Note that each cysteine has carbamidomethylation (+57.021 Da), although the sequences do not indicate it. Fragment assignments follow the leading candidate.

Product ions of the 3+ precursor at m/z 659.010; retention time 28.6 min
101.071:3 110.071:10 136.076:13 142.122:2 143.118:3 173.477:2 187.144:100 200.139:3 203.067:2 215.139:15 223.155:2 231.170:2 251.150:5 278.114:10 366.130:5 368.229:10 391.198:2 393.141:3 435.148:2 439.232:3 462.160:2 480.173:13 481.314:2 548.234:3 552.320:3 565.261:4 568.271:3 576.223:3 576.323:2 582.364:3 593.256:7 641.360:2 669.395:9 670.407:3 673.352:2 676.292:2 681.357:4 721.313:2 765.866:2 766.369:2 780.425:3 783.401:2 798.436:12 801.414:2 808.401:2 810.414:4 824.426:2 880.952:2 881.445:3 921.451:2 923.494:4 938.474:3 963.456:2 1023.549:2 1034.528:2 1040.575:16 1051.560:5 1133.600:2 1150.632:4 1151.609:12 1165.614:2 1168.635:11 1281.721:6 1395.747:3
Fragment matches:
| m/z | ion |
|---|---|
| 101.071 | Imm-Q |
| 110.071 | Imm-H |
| 136.076 | Imm-Y |
| 187.144 | a2 |
| 203.067 | int. SD |
| 215.139 | b2 |
| 223.155 | int. LH-CO |
| 231.170 | y2 |
| 251.150 | int. LH |
| 278.114 | int. YN |
| 366.130 | int. SDY |
| 368.229 | y3 |
| 391.198 | int. YNI |
| 393.141 | int. DYN |
| 439.232 | int. STLH |
| 480.173 | int. SDYN |
| 481.314 | y4 |
| 582.364 | y5 |
| 641.360 | y10++ |
| 669.395 | y6 |
| 676.292 | b6-H2O |
| 780.425 | y7-H2O |
| 798.436 | y7 |
| 880.952 | y14++ |
| 1023.549 | y8-NH3 |
| 1040.575 | y8 |
| 1150.632 | y9-H2O |
| 1151.609 | y9-NH3 |
| 1168.635 | y9 |
| 1281.721 | y10 |
| 1395.747 | y11 |
ID: TLSDYNIQK[GG]ESTLHLV
Conf.: near certain, 99%
Alternatives: -
Calculated monoisotopic mass: 1974.0058 Da
Share of listed intensity explained: 76%
Bond coverage: 11 of 15
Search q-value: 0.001
Neutral mass: 1974.008 Da

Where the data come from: The sample is from Mus musculus. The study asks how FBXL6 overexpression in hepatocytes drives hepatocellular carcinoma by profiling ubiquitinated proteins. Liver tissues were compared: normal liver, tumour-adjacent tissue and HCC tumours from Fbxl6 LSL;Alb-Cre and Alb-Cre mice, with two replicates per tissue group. Sample details: material: liver tissue; health: hepatocellular carcinoma. Proteolysis: trypsin. Instrument: Orbitrap Fusion (fragmentation by HCD).